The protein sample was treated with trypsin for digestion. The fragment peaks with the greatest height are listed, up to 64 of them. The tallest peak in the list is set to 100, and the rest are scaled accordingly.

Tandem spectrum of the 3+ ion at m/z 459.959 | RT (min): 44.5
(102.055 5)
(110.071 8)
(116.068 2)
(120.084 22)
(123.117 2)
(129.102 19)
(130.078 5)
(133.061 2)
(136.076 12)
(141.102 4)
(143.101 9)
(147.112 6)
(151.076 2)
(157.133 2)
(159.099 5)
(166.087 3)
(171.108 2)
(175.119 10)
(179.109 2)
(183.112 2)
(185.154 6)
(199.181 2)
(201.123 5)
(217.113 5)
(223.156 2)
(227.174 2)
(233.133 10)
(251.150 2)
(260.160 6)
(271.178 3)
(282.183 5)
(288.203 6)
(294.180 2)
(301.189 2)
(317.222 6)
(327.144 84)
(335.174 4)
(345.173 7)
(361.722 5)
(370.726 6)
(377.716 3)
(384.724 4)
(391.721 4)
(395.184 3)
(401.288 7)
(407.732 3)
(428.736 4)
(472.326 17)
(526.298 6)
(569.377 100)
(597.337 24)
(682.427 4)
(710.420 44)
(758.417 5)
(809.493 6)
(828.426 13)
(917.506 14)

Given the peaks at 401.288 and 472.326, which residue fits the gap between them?
For a gap of 71.038, the match is alanine (A), with residue mass 71.037.

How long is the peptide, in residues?
Residues: 14.

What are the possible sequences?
{"KGPTAAALVPALLR": "99%"}

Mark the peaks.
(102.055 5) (unassigned)
(110.071 8) (unassigned)
(116.068 2) (unassigned)
(120.084 22) (unassigned)
(123.117 2) (unassigned)
(129.102 19) (unassigned)
(130.078 5) (unassigned)
(133.061 2) (unassigned)
(136.076 12) (unassigned)
(141.102 4) (unassigned)
(143.101 9) (unassigned)
(147.112 6) (unassigned)
(151.076 2) (unassigned)
(157.133 2) (unassigned)
(159.099 5) (unassigned)
(166.087 3) (unassigned)
(171.108 2) (unassigned)
(175.119 10) (y1+)
(179.109 2) (unassigned)
(183.112 2) (unassigned)
(185.154 6) (unassigned)
(199.181 2) (unassigned)
(201.123 5) (unassigned)
(217.113 5) (unassigned)
(223.156 2) (unassigned)
(227.174 2) (unassigned)
(233.133 10) (unassigned)
(251.150 2) (unassigned)
(260.160 6) (unassigned)
(271.178 3) (y2-NH3+)
(282.183 5) (internal PAL)
(288.203 6) (y2+)
(294.180 2) (unassigned)
(301.189 2) (unassigned)
(317.222 6) (unassigned)
(327.144 84) (unassigned)
(335.174 4) (unassigned)
(345.173 7) (unassigned)
(361.722 5) (unassigned)
(370.726 6) (unassigned)
(377.716 3) (unassigned)
(384.724 4) (unassigned)
(391.721 4) (unassigned)
(395.184 3) (unassigned)
(401.288 7) (y3+)
(407.732 3) (unassigned)
(428.736 4) (unassigned)
(472.326 17) (y4+)
(526.298 6) (b6+)
(569.377 100) (y5+)
(597.337 24) (b7+)
(682.427 4) (a8+)
(710.420 44) (b8+)
(758.417 5) (unassigned)
(809.493 6) (b9+)
(828.426 13) (unassigned)
(917.506 14) (unassigned)

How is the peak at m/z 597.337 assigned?
The ion b7+ gives the peak at m/z 597.337; it corresponds to the first 7 residues (KGPTAAA), charge 1+.